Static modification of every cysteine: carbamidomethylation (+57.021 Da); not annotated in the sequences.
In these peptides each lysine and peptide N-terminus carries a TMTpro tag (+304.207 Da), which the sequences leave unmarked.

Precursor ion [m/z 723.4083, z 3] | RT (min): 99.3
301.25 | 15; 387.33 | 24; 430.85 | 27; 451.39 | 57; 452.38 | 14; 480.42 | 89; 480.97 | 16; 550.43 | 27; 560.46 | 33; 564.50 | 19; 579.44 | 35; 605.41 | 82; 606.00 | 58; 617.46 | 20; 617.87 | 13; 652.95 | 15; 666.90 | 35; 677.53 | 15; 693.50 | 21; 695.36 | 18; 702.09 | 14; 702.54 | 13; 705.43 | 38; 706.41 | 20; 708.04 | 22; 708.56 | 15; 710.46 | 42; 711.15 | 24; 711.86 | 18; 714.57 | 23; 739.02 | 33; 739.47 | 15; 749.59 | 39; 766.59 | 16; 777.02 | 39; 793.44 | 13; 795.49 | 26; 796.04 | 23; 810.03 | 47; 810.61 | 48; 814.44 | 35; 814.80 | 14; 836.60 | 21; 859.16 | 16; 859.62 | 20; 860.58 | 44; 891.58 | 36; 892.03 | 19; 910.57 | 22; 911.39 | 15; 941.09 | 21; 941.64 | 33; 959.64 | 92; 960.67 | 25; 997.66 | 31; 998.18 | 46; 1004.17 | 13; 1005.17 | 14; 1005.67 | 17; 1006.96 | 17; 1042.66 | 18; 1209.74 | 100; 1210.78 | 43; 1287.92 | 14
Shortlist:
#1 VGVWNVPYISQAYVIR - 99%
Mods: only the fixed ones; Formula: C97[13C]7H159N23[15N]2O25; Theoretical neutral mass: 2167.2115 Da; Error: -3.9 ppm; Bond coverage: 10 of 15; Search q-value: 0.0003; From protein: Multifunctional procollagen lysine hydroxylase and glycosyltransferase LH3 (PLOD3, O60568); Protein's organism: Homo sapiens; Order not fixed by the main ion series: V1-V3, P7-I9, Q11-A12
Matched peaks: {"387.33": "y3", "550.43": "y4", "560.46": "b3", "605.41": "y10²⁺", "666.90": "b9²⁺", "710.46": "b10²⁺", "711.86": "y12²⁺", "749.59": "y6", "796.04": "y13-H2O²⁺", "810.03": "b12²⁺", "836.60": "y7", "860.58": "b5", "891.58": "b13²⁺", "941.09": "b14²⁺", "959.64": "b6", "960.67": "b6 M+1", "997.66": "b15²⁺", "1209.74": "y10", "1210.78": "y10 M+1"}

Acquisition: Sample origin: Homo sapiens. The proteins underwent trypsin digestion. Fragmentation by CID; spectra measured on Orbitrap Fusion Lumos. The fragment scans are low resolution (about ±0.5 m/z).